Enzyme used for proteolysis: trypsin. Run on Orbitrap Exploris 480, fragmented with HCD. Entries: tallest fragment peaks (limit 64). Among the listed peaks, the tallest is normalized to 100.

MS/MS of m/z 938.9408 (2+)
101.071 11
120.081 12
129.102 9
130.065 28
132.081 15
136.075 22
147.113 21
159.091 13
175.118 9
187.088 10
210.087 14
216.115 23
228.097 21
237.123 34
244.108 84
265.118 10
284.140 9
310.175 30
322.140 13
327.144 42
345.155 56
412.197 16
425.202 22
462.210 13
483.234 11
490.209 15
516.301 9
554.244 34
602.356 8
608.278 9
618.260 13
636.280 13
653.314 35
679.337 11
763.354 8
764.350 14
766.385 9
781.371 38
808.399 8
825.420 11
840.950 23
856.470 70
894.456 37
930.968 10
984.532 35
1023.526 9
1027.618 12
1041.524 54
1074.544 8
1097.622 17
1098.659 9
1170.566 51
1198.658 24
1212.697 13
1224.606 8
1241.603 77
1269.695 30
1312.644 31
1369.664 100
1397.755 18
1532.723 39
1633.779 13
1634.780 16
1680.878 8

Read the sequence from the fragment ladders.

For precursor m/z 938.9408 and charge 2+: neutral mass 1875.867 Da.

y ladder, starting at 19.018 for water plus a proton, read from the C-terminus:
y1 147.113: +128.095 = K
y2 310.175: +163.062 = Y
y3 425.202: +115.027 = D
y4 554.244: +129.042 = E
y5 653.314: +99.070 = V
y6 781.371: +128.057 = Q
y7 894.456: +113.085 = L/I
y8 1041.524: +147.068 = F
y9 1170.566: +129.042 = E
y10 1241.603: +71.037 = A
y11 1312.644: +71.041 = A
y12 1369.664: +57.020 = G
y13 1532.723: +163.059 = Y
y14 1633.779: +101.056 = T
MH+ exceeds the last y ion by 243.10, corresponding to maybe D + Q, or E + N, or G + W; order not shown

Here is the b series, read from the N-terminus and starting from a proton (1.007):
b2 244.108: +243.101 = maybe D + Q, or E + N, or G + W; order not shown
b3 345.155: +101.047 = T
b 636.280: +291.125 = maybe Q + Y; order not shown

Partial sequence: <gap 243.101>TYGAAEFLQVEDYK. Leu and Ile weigh the same, so both are written L.

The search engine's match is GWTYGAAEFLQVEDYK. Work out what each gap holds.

GW accounts for the 243.101 gap (calc. 243.101).
Its calculated mass is 1875.868 Da, and the precursor gives 1875.867.

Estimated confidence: 99%
Fragment assignments:
mz,ion
101.071,immonium Q
120.081,immonium F
129.102,y1-18
136.075,immonium Y
147.113,y1
159.091,immonium W
216.115,a2
237.123,internal-TY-28
244.108,b2
265.118,internal-TY
310.175,y2
322.140,internal-TYG
327.144,b3-18
345.155,b3
425.202,y3
490.209,b4-18
554.244,y4
608.278,a6
618.260,b6-18
636.280,b6
653.314,y5
763.354,y6-18
764.350,y6-17
781.371,y6
894.456,y7
1041.524,y8
1170.566,y9
1241.603,y10
1312.644,y11
1369.664,y12
1532.723,y13
1633.779,y14
1634.780,y14 13C